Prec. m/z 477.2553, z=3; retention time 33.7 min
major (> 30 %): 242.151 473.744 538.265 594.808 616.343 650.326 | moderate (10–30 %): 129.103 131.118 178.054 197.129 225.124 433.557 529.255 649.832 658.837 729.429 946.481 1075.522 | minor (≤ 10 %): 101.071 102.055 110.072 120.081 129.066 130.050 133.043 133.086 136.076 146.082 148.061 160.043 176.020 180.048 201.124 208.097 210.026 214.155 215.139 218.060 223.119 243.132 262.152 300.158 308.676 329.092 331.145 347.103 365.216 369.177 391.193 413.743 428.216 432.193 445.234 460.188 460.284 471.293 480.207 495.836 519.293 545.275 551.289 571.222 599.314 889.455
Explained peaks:
262.152: y2 +RS
391.193: y3 +E
519.293: y4 +K
616.343: y5 +P
308.676: y5^2+
729.429: y6 +I
365.216: y6^2+
889.455: y7 +C(+57.02)
445.234: y7^2+
946.481: y8 +G
473.744: y8^2+
1075.522: y9 +E
538.265: y9^2+
594.808: y10^2+ +I
658.837: y11^2+ +Q
242.151: b2 +IQ
599.314: y5-NH3
529.255: y9-H2O^2+
649.832: y11-H2O^2+
650.326: y11-NH3^2+
225.124: b2-NH3
214.155: a2
218.060: internal-GC(+57.02)
300.158: internal-IEG
329.092: internal-EGC(+57.02)-H2O
331.145: internal-GC(+57.02)I
347.103: internal-EGC(+57.02)
428.216: internal-QIEG
460.188: internal-IEGC(+57.02)
101.071: imm. Q
102.055: imm. E
133.043: imm. C(cam)
Putative peptide: IQIEGC(+57.02)IPKERS
Chance of being right: 0.99
Calculated mass: 1428.7395 Da; Matched intensity: 72%; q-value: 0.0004

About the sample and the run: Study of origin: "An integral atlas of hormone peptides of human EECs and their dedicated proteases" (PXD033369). organism=Homo sapiens. Sample details: genotype: wild type. No protease step here; the peptides were measured undigested. Recorded on Orbitrap Exploris 480.